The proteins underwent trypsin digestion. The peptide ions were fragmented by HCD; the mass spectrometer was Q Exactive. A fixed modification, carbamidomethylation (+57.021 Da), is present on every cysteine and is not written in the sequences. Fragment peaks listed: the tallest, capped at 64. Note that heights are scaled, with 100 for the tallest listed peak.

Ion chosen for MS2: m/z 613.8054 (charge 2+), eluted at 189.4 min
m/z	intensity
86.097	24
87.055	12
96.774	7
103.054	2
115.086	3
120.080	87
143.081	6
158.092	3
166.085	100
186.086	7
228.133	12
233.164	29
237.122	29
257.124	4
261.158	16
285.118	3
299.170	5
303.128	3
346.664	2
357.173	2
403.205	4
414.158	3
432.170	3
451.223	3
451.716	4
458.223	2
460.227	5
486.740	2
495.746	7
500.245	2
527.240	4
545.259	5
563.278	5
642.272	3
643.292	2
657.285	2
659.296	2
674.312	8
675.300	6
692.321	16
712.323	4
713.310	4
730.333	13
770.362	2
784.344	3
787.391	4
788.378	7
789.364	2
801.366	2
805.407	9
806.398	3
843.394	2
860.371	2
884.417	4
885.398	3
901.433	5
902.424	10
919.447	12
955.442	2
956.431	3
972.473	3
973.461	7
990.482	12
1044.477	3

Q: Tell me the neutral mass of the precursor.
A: 1225.596 Da, where the mass equals 2 times (m/z − 1.00728).

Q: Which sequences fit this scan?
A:
#1 FLSNTELNAAF (0.99)

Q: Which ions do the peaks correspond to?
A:
- 86.097: imm(L/I)
- 87.055: imm(N)
- 115.086: AA-CO internal
- 120.080: imm(F)
- 143.081: AA internal
- 158.092: NA-CO internal
- 166.085: y1
- 186.086: NA internal
- 228.133: LN internal
- 233.164: a2
- 237.122: y2
- 257.124: NAA internal
- 261.158: b2
- 285.118: SNT-H2O internal
- 299.170: LNA internal
- 303.128: SNT internal
- 357.173: ELN internal
- 432.170: SNTE internal
- 458.223: NTEL internal
- 563.278: b5
- 674.312: b6-H2O
- 675.300: b6-NH3
- 692.321: b6
- 787.391: b7-H2O
- 788.378: b7-NH3
- 805.407: b7
- 901.433: b8-H2O
- 902.424: b8-NH3
- 919.447: b8
- 972.473: b9-H2O
- 973.461: b9-NH3
- 990.482: b9

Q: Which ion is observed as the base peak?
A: At m/z 166.085: y1, corresponding to the last residue (F), charge 1+.

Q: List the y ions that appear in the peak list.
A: y1 and y2.